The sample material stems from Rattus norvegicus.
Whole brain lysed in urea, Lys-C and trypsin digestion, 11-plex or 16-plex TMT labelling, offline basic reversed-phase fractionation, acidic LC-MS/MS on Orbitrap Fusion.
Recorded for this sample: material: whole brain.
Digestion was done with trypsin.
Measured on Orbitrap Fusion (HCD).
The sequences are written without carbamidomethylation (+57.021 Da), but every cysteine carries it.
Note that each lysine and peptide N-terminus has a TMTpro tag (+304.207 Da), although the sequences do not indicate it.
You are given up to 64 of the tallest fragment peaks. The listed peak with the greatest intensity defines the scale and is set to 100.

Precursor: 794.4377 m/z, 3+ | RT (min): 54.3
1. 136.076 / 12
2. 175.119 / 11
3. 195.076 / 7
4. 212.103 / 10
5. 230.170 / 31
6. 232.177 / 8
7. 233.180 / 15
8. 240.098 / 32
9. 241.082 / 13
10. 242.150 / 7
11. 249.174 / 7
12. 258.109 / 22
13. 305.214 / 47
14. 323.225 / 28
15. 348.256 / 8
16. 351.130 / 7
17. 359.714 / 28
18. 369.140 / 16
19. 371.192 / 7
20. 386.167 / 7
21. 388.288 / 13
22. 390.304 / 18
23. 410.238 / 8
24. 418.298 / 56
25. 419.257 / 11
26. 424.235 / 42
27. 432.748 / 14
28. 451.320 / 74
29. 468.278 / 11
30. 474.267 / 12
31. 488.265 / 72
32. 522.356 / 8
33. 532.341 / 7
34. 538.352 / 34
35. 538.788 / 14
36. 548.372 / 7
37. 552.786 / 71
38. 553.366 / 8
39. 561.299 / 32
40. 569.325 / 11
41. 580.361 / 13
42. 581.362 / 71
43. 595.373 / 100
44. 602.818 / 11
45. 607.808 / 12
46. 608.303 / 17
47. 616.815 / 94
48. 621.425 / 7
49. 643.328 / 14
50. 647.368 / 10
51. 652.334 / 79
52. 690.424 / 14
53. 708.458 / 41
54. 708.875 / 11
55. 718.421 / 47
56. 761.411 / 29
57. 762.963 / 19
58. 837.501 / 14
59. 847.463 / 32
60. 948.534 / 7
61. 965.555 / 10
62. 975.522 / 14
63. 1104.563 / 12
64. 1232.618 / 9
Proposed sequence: IYHEQEQALQELGSK (0.99)
Mods: only the fixed ones | Calculated monoisotopic mass: 2380.2884 Da | Mass error: +1.2 ppm | Explained intensity: 75% | Cleavages seen: 14 of 14 | Observed mass: 2380.291 Da
Assignments:
ion	m/z
y(1)	451.320
y(2)	538.352
y(3)	595.373
y(4)	708.458
y(5)	837.501
y(5)(2+)	419.257
y(6)	965.555
b(1)	418.298
b(2)	581.362
b(3)	718.421
b(3)(2+)	359.714
b(4)	847.463
b(4)(2+)	424.235
b(5)	975.522
b(5)(2+)	488.265
b(6)	1104.563
b(6)(2+)	552.786
b(7)	1232.618
b(7)(2+)	616.815
b(8)(2+)	652.334
b(9)(2+)	708.875
y(6)-NH3	948.534
b(7)-H2O(2+)	607.808
b(7)-NH3(2+)	608.303
b(8)-H2O(2+)	643.328
a(1)	390.304
a(2)	553.366
a(3)	690.424
internal EQ-H2O	240.098
internal LQ	242.150
internal EQ	258.109
internal LQE	371.192
internal QEQ	386.167
Y immonium	136.076
tag ion	305.214